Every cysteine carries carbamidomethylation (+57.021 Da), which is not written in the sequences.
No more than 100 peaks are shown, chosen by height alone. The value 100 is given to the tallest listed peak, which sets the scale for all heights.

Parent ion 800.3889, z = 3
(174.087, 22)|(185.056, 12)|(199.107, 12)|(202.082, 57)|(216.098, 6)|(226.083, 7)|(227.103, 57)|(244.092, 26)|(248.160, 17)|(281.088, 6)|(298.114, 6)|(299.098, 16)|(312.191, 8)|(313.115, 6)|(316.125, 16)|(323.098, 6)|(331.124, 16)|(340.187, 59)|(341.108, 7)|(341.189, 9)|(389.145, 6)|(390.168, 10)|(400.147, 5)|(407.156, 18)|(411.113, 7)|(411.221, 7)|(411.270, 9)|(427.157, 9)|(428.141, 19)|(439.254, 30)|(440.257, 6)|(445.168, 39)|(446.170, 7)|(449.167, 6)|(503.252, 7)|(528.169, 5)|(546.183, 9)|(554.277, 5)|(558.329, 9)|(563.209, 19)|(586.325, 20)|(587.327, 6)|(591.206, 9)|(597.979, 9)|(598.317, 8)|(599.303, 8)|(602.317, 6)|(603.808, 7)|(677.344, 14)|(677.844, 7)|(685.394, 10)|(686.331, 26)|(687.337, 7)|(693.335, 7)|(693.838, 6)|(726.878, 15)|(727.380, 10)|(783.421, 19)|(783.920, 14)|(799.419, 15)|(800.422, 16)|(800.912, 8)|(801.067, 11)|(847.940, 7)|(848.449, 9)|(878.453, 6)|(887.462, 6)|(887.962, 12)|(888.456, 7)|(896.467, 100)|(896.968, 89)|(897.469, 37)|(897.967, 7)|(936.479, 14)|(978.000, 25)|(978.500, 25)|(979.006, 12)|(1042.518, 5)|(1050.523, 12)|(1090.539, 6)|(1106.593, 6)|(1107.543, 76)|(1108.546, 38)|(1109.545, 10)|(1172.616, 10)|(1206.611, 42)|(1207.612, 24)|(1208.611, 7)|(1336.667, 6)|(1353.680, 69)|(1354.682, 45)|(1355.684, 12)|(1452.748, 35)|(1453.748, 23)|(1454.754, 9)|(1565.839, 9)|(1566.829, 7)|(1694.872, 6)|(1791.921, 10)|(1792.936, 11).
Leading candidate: NSNEYPEIVFVGNHLSSTYTK
ID confidence: 99%
PTMs: none | Elemental formula: C107H159N27O36 | Calculated monoisotopic mass: 2398.1441 Da | Bond coverage: 16 of 20 | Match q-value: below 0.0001 | Source protein: Glucose-6-phosphate isomerase (pgi, P64194) | Location: 101-121 | Precursor neutral mass: 2398.145 Da | Residues whose order the peaks leave open: N1-S2, H14-L15, S17-T18, T20-K21
Peak labels: a2 = 174.087 | b2-NH3 = 185.056 | internal PE-CO = 199.107 | b2 = 202.082 | internal NE-CO = 216.098 | internal NE-H2O = 226.083 | internal PE = 227.103 | internal NE = 244.092 | y2 = 248.160 | b3-H2O = 298.114 | b3-NH3 = 299.098 | internal SNE-H2O = 313.115 | b3 = 316.125 | internal SNE = 331.124 | internal PEI = 340.187 | internal PEI M+1 = 341.189 | internal NEY-H2O = 389.145 | internal EYP = 390.168 | internal NEY = 407.156 | y3 = 411.221 | b4-H2O = 427.157 | b4-NH3 = 428.141 | internal PEIV = 439.254 | internal PEIV M+1 = 440.257 | b4 = 445.168 | b4 M+1 = 446.170 | internal YPEI = 503.252 | y10 2+ = 554.277 | internal PEIVF = 586.325 | internal PEIVF M+1 = 587.327 | b5-NH3 = 591.206 | y5 = 599.303 | y11 2+ = 603.808 | y12 2+ = 677.344 | y12 2+ M+1 = 677.844 | internal PEIVFV = 685.394 | y6 = 686.331 | y6 M+1 = 687.337 | y13 2+ = 726.878 | y13 2+ M+1 = 727.380 | y14 2+ = 783.421 | y14 2+ M+1 = 783.920 | y15 2+ = 847.940 | y15 2+ M+1 = 848.449 | y16-H2O 2+ = 887.462 | y16-NH3 2+ = 887.962 | y16-NH3 2+ M+1 = 888.456 | y16 2+ = 896.467 | y16 2+ M+1 = 896.968 | y16 2+ M+2 = 897.469 | y16 2+ M+3 = 897.967 | y8 = 936.479 | y17 2+ = 978.000 | y17 2+ M+1 = 978.500 | y17 2+ M+2 = 979.006 | y18 2+ = 1042.518 | y9 = 1050.523 | y19-H2O 2+ = 1090.539 | y10 = 1107.543 | y10 M+1 = 1108.546 | y10 M+2 = 1109.545 | y11 = 1206.611 | y11 M+1 = 1207.612 | y11 M+2 = 1208.611 | y12 = 1353.680 | y12 M+1 = 1354.682 | y12 M+2 = 1355.684 | y13 = 1452.748 | y13 M+1 = 1453.748 | y13 M+2 = 1454.754 | y14 = 1565.839 | y15 = 1694.872 | y16 = 1791.921 | y16 M+1 = 1792.936

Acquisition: The sample analysed here came from Staphylococcus aureus. The sample: material: cytoplasmic proteins; method: label-free nanoLC-MS/MS. Proteins were cut into peptides with trypsin.